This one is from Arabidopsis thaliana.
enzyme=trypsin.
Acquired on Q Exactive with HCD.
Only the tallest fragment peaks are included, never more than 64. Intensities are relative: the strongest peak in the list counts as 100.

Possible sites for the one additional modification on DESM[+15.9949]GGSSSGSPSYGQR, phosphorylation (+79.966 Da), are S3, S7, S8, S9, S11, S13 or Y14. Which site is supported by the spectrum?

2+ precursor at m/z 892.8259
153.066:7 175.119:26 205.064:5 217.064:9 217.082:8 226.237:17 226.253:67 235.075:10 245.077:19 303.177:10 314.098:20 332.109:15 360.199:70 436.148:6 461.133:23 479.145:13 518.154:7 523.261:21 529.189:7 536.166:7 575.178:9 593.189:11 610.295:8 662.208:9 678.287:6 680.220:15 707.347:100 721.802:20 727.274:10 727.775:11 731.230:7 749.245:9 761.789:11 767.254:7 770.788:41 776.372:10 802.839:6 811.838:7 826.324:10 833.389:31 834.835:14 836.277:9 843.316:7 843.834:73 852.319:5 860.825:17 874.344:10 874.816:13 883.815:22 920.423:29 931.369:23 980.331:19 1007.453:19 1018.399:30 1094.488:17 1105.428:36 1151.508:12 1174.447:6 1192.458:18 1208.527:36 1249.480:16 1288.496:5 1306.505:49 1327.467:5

The position is S11, as in DESM[+15.9949]GGSSSGS[+79.9663]PSYGQR. The observation of y(7)+ at 874.344 and y(8)+ at 931.369 is consistent with S11 and inconsistent with S9. When tested against y(5)+ at 610.295 and y(6)+ at 707.347, the placement at S11 holds and the placement at S13 does not. Modification at S11 explains y(7)+ at 874.344, y(8)+ at 931.369 and y(9)+ at 1018.399; modification at S8 does not.

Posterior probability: 99%
What each peak is: 175.119 (y(1)+); 303.177 (y(2)+); 360.199 (y(3)+); 523.261 (y(4)+); 610.295 (y(5)+); 707.347 (y(6)+); 874.344 (y(7)+); 931.369 (y(8)+); 1018.399 (y(9)+); 1105.428 (y(10)+); 1192.458 (y(11)+); 1249.480 (y(12)+); 1306.505 (y(13)+); 727.274 (y(14)++); 770.788 (y(15)++); 245.077 (b(2)+); 332.109 (b(3)+); 479.145 (b(4)+); 536.166 (b(5)+); 593.189 (b(6)+); 680.220 (b(7)+); 767.254 (b(8)+); 776.372 (y(7)-H3PO4+); 833.389 (y(8)-H3PO4+); 920.423 (y(9)-H3PO4+); 1007.453 (y(10)-H3PO4+); 1094.488 (y(11)-H3PO4+); 1174.447 (y(11)-H2O+); 1151.508 (y(12)-H3PO4+); 1208.527 (y(13)-H3PO4+); 1288.496 (y(13)-H2O+); 678.287 (y(14)-H3PO4++); 721.802 (y(15)-H3PO4++); 761.789 (y(15)-H2O++); 314.098 (b(3)-H2O+); 461.133 (b(4)-H2O+); 518.154 (b(5)-H2O+); 529.189 (b(6)-CH4SO+); 575.178 (b(6)-H2O+); 662.208 (b(7)-H2O+); 749.245 (b(8)-H2O+); 836.277 (b(9)-H2O+); 980.331 (b(11)-H3PO4+); 1327.467 (b(14)-H3PO4+); 217.082 (a(2)+); 843.834 (prec-H3PO4++); 860.825 (prec-CH4SO++); 883.815 (prec-H2O++); 205.064 (int(M[+15.9949]G)); 217.064 (int(SM[+15.9949]-H2O)); 235.075 (int(SM[+15.9949])); 727.775 (y(14)++ isotope)